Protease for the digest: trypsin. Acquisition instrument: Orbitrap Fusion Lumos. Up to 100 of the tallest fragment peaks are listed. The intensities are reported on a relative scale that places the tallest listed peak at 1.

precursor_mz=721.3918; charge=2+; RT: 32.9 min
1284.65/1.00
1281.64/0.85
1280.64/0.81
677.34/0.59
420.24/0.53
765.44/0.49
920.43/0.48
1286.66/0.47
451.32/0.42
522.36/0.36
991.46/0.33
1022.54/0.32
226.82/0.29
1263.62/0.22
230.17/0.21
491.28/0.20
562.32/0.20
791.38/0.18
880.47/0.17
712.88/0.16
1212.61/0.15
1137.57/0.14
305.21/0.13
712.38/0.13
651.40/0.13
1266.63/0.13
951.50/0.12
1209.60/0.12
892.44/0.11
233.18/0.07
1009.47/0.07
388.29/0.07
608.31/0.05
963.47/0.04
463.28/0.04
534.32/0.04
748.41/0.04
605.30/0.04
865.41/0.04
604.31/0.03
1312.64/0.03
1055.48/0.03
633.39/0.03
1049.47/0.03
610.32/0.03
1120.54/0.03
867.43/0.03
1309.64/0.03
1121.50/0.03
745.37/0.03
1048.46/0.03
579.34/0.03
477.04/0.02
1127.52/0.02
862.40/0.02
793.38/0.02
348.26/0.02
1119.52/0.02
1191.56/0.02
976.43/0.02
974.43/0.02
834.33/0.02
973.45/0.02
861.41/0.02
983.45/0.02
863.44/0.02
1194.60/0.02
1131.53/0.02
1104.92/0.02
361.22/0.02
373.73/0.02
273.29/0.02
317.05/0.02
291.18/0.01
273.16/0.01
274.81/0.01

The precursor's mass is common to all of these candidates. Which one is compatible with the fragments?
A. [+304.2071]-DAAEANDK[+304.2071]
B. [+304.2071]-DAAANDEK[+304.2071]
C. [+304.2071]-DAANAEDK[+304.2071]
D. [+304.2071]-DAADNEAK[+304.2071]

Best fit: D

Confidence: 0.99
Annotation: 305.21 -> whole tag | 420.24 -> b1 | 451.32 -> y1 | 463.28 -> a2 | 491.28 -> b2 | 522.36 -> y2 | 534.32 -> a3 | 562.32 -> b3 | 633.39 -> y3-H2O | 651.40 -> y3 | 677.34 -> b4 | 712.38 -> precursor-H2O²⁺ | 712.88 -> precursor-NH3²⁺ | 748.41 -> y4-NH3 | 765.44 -> y4 | 791.38 -> b5 | 863.44 -> y5-NH3 | 880.47 -> y5 | 892.44 -> a6 | 920.43 -> b6 | 951.50 -> y6 | 963.47 -> a7 | 973.45 -> b7-H2O | 974.43 -> b7-NH3 | 991.46 -> b7 | 1022.54 -> y7